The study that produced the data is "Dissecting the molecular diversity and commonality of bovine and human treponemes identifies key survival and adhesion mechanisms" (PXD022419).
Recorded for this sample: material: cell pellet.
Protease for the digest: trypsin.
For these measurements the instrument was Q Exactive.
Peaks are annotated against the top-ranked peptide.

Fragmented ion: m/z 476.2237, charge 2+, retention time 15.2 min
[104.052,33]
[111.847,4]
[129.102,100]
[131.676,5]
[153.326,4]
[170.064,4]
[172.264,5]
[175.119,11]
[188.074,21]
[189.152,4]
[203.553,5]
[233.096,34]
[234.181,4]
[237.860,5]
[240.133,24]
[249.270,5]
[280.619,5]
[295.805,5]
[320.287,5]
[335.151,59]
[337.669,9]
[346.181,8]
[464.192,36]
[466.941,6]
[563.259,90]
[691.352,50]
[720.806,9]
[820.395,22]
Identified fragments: [(104.052, "imm. M"), (175.119, "y1"), (233.096, "a2"), (335.151, "y2"), (337.669, "y5-NH3++"), (346.181, "y5++"), (464.192, "y3"), (563.259, "y4"), (691.352, "y5"), (820.395, "y6")]
Match: MEKVEC[Carbamidomethyl]R
Posterior probability: 99%
PTMs: carbamidomethylation on C6 | Chemical formula: C37H66N12O13S2 | Precursor error: +1.5 ppm | Backbone bonds with an ion: 6 of 6 | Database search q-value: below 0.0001 | Neutral mass: 950.433 Da | Order taken from the database: none